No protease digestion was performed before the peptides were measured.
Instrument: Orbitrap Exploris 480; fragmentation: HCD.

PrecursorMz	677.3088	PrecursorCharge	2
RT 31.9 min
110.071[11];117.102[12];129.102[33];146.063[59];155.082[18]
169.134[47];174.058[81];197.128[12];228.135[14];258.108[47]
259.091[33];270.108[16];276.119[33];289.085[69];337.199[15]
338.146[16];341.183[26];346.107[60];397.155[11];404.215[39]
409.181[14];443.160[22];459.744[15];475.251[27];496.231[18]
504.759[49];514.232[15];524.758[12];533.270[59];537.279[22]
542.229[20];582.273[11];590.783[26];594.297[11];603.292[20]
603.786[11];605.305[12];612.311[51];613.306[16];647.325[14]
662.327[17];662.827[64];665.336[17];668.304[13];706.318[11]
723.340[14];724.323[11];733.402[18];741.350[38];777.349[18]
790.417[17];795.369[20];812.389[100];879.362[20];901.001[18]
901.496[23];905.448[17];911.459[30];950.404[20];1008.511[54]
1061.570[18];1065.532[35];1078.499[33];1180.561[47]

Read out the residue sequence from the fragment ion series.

From precursor m/z 677.3088 and charge 2+, the neutral mass comes to 1352.603 Da.

y ions in order from the C-terminus, measured from water plus a proton (19.018):
y2 276.119: +257.101 = a gap consistent with A + W, or E + Q
y3 404.215: +128.096 = K
y4 475.251: +71.036 = A
y5 612.311: +137.060 = H
y6 741.350: +129.039 = E
y7 812.389: +71.039 = A
y8 911.459: +99.070 = V
y9 1008.511: +97.052 = P
y10 1065.532: +57.021 = G
y11 1180.561: +115.029 = D
Taking the last y ion from MH+ leaves 173.05 = M with the terminal +42.01

Stepping through the b ions from the N-terminus, beginning from a proton (1.007):
b1 174.058: +173.051 = M with the terminal +42.01
b2 289.085: +115.027 = D
b3 346.107: +57.022 = G
b4 443.160: +97.053 = P
b5 542.229: +99.069 = V
b 879.362: +337.133 = an open gap
b 950.404: +71.042 = A
b 1078.499: +128.095 = K
From the end of the b ladder to the whole peptide (MH+, less water): 257.10 = a gap consistent with A + W, or E + Q

Sequence with mass gaps: (+42.01)-MDGPVAEHAK[257.101 Da].

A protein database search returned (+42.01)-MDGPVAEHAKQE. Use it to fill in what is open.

QE accounts for the 257.101 gap (calc. 257.101).
Calculated mass 1352.603 Da; observed 1352.603 Da.

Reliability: 99%
Peaks accounted for:
y2	276.119
y3	404.215
y4	475.251
y5	612.311
y6	741.350
y7	812.389
y8	911.459
y9	1008.511
y9^2+	504.759
y10	1065.532
y10^2+	533.270
y11	1180.561
y11^2+	590.783
b1	174.058
b2	289.085
b3	346.107
b4	443.160
b5	542.229
b8	879.362
b9	950.404
b10	1078.499
b11^2+	603.786
y2-H2O	258.108
y2-NH3	259.091
y5-H2O	594.297
y6-H2O	723.340
y6-NH3	724.323
y7-NH3	795.369
y10-NH3^2+	524.758
y11-NH3^2+	582.273
a1	146.063
a5	514.232
prec-H2O^2+	668.304
int. GP	155.082
int. PV-CO	169.134
int. PV	197.128
int. DGP	270.108
int. HAK	337.199
int. AEH	338.146
int. AEHA	409.181
int. PVAEHA	605.305
Imm-H	110.071